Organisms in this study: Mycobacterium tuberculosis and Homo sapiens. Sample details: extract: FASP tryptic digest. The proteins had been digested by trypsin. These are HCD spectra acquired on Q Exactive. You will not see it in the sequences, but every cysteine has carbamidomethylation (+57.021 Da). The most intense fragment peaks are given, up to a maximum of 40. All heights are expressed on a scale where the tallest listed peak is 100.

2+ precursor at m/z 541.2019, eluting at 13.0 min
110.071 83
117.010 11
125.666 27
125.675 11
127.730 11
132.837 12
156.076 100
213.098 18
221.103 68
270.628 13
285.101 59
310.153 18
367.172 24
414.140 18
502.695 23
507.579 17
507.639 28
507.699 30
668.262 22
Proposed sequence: M[Oxidation]HEGDEGPGH
Certainty: probable
Lower-ranked matches: MH[Oxidation]EGDEGPGH (unlikely)
The fragments leave the site open.
PTMs: oxidation on M1 | Formula: C42H60N14O18S | Calculated mass: 1080.3931 Da | Precursor error: -3.5 ppm | Intensity explained: 69% | Residues the ladder does not order: M1-H2, G4-E6
Fragment assignments, assuming the first:
110.071 83 immonium H
117.010 11 ?
125.666 27 ?
125.675 11 ?
127.730 11 ?
132.837 12 ?
156.076 100 y1
213.098 18 y2
221.103 68 b2-CH4SO
270.628 13 ?
285.101 59 b2
310.153 18 y3
367.172 24 y4
414.140 18 b3
502.695 23 ?
507.579 17 ?
507.639 28 ?
507.699 30 ?
668.262 22 y7